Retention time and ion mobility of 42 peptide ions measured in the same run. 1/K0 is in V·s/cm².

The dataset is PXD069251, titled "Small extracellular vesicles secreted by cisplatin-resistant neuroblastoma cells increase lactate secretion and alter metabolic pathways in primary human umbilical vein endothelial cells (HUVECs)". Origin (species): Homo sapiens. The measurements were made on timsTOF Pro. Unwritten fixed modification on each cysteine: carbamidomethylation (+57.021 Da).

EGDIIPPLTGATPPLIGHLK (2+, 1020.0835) RT 45.9 min; 1/K0 = 1.185
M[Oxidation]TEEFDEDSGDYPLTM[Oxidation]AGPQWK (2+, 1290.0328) RT 37.2 min; 1/K0 = 1.240
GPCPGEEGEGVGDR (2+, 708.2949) RT 12.1 min; 1/K0 = 0.928
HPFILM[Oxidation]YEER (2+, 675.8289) RT 25.8 min; 1/K0 = 0.994
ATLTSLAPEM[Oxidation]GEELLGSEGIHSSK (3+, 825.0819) RT 37.1 min; 1/K0 = 1.070
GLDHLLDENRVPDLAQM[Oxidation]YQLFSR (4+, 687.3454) RT 45.7 min; 1/K0 = 0.919
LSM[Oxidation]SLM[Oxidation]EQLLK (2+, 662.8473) RT 29.8 min; 1/K0 = 0.967
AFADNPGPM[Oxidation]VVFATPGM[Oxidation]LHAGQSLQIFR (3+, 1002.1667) RT 46.5 min; 1/K0 = 1.045
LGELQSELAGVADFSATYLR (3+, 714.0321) RT 55.6 min; 1/K0 = 0.994
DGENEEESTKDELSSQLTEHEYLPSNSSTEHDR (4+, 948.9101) RT 29.6 min; 1/K0 = 1.058
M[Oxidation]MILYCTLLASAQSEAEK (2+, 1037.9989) RT 47.0 min; 1/K0 = 1.203
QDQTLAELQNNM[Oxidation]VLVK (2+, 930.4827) RT 33.8 min; 1/K0 = 1.133
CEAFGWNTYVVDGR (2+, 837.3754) RT 38.5 min; 1/K0 = 1.052
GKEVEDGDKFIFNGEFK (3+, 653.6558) RT 29.6 min; 1/K0 = 0.904
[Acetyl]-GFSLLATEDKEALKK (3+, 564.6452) RT 31.9 min; 1/K0 = 0.835
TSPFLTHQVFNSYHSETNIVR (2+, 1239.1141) RT 31.1 min; 1/K0 = 1.305
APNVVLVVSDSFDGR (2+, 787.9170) RT 43.4 min; 1/K0 = 1.054
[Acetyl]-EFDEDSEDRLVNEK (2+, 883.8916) RT 26.9 min; 1/K0 = 1.093
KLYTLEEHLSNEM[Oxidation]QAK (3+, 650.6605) RT 19.1 min; 1/K0 = 0.886
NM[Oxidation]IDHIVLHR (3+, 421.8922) RT 16.6 min; 1/K0 = 0.715
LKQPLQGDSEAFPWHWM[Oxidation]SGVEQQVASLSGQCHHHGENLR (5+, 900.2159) RT 38.7 min; 1/K0 = 1.063
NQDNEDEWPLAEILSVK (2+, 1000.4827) RT 56.9 min; 1/K0 = 1.137
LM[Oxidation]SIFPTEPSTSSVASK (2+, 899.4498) RT 33.6 min; 1/K0 = 1.098
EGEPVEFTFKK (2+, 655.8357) RT 24.2 min; 1/K0 = 0.942
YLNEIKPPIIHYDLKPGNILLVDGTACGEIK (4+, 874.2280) RT 44.7 min; 1/K0 = 1.101
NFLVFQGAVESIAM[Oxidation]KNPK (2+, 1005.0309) RT 41.9 min; 1/K0 = 1.223
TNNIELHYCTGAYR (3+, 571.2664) RT 21.8 min; 1/K0 = 0.807
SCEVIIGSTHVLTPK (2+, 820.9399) RT 27.5 min; 1/K0 = 1.125
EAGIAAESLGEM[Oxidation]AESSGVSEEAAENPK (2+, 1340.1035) RT 30.0 min; 1/K0 = 1.300
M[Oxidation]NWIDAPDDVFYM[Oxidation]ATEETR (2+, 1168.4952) RT 47.5 min; 1/K0 = 1.246
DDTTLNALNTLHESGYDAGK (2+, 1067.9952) RT 32.7 min; 1/K0 = 1.253
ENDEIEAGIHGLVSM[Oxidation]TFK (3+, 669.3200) RT 43.4 min; 1/K0 = 0.954
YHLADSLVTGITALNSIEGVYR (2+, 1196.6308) RT 52.6 min; 1/K0 = 1.272
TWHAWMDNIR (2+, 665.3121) RT 29.7 min; 1/K0 = 0.948
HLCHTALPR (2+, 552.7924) RT 9.7 min; 1/K0 = 0.887
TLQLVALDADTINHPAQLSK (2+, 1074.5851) RT 38.5 min; 1/K0 = 1.305
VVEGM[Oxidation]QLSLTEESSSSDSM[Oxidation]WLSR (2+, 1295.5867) RT 36.7 min; 1/K0 = 1.254
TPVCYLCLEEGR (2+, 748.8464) RT 31.8 min; 1/K0 = 1.003
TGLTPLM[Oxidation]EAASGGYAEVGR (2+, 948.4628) RT 35.4 min; 1/K0 = 1.134
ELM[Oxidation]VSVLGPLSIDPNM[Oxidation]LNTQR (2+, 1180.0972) RT 49.7 min; 1/K0 = 1.259
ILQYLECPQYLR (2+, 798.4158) RT 39.1 min; 1/K0 = 1.043
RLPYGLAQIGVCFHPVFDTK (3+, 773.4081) RT 43.9 min; 1/K0 = 1.017